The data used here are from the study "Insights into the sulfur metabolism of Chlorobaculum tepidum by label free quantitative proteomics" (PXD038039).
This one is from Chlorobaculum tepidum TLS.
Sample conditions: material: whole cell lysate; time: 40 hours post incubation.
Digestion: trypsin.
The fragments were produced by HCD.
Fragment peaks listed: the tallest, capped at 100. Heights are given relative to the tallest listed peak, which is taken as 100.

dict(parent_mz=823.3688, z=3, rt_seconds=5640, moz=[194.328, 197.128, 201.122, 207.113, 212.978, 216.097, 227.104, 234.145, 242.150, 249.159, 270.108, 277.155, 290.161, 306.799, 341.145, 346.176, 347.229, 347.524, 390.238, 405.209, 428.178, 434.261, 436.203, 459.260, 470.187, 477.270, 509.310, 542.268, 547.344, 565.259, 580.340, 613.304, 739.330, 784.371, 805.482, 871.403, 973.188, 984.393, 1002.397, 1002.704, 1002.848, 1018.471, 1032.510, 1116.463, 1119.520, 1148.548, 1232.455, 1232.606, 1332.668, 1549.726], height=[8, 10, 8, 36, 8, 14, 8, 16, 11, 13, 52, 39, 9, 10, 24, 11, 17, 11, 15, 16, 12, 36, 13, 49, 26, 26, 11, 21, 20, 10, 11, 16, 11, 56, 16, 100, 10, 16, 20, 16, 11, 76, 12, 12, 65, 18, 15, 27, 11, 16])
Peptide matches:
- FSPGDAESQTSELTFSGNAHTER [very likely, 90%]
Modified residues: none; Protein: SbsA Ig-like domain-containing protein (CT2013, Q8KAY5); Protein's organism: Chlorobaculum tepidum; Precursor neutral mass: 2467.085 Da; Stretches of unproven order: F1-Q9, T10-E12, G17-N18, T21-R23
Peak annotations:
  207.11 a2
  216.10 internal SQ
  270.11 internal PGD
  341.15 internal PGDA
  405.21 y3
  436.20 y8^2
  470.19 internal PGDAE
  542.27 y4
  613.30 y5
  784.37 y7
  871.40 y8
  1018.47 y9
  1119.52 y10
  1232.61 y11
  1549.73 y14